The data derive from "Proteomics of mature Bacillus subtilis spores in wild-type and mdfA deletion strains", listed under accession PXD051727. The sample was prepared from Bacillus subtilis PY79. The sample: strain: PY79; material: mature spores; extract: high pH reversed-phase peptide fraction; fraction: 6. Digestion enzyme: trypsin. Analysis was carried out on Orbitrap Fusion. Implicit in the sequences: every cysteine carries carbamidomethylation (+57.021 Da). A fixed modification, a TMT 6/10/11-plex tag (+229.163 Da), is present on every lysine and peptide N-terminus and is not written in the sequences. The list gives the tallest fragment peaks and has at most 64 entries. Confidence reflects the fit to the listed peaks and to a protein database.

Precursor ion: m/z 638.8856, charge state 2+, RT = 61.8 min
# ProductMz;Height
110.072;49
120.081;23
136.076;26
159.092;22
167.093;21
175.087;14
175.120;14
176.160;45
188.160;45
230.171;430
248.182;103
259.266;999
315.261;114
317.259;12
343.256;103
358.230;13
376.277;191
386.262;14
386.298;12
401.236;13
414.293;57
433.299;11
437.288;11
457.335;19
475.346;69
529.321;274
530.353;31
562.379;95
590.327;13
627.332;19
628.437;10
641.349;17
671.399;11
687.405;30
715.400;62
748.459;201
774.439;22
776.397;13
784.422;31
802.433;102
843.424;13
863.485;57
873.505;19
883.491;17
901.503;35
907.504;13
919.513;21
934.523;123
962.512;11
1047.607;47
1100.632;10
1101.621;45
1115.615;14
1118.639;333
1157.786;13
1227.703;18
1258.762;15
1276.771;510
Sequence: IADWSVK
Confidence: high
Mods: only the fixed ones; Chemical formula: C54[13C]8H99N11[15N]2O15; Precursor mass error: -2.1 ppm; Share of listed intensity explained: 55%; Cleavages seen: 6 of 6; Protein match: Sporulenol synthase (sqhC, Q796C3); Residues: 349-355
Fragment annotation: 159.092: imm(W) | 230.171: intact tag | 315.261: a1 | 343.256: b1 | 376.277: y1 | 386.298: a2 | 414.293: b2 | 457.335: y2-H2O | 475.346: y2 | 529.321: b3 | 562.379: y3 | 687.405: a4 | 715.400: b4 | 748.459: y4 | 774.439: a5 | 784.422: b5-H2O | 802.433: b5 | 863.485: y5 | 873.505: a6 | 883.491: b6-H2O | 901.503: b6 | 934.523: y6 | 1276.771: precursor